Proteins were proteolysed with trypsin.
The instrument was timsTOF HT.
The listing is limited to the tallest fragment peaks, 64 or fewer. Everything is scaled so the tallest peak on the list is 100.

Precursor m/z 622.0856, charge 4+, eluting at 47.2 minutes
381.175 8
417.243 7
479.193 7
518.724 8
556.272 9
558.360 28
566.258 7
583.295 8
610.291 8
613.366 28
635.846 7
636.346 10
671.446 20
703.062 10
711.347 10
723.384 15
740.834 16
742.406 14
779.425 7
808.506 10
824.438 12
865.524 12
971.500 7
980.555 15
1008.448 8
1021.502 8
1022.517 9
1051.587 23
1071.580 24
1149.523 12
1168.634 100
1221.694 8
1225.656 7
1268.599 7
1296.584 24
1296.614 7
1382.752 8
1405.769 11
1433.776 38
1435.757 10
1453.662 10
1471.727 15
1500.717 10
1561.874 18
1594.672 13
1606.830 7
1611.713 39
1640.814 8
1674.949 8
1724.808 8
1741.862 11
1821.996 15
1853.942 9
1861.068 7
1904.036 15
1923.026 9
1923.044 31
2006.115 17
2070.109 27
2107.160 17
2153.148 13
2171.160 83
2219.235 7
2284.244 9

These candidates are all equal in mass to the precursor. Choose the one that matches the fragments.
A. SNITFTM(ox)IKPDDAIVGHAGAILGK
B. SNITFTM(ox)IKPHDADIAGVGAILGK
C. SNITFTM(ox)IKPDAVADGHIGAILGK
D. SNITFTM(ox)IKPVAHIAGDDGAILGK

C fits best.

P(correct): 99%
Peak assignments:
558.36 y6
671.45 y7
808.51 y8
865.52 y9
980.56 y10
1051.59 y11
1221.69 y13
1433.78 y15
1561.87 y16
1674.95 y17
1822.00 y18
1923.04 y19
2070.11 y20
2171.16 y21
2284.24 y22
2006.12 y20-CH4SO
2107.16 y21-CH4SO
2153.15 y21-H2O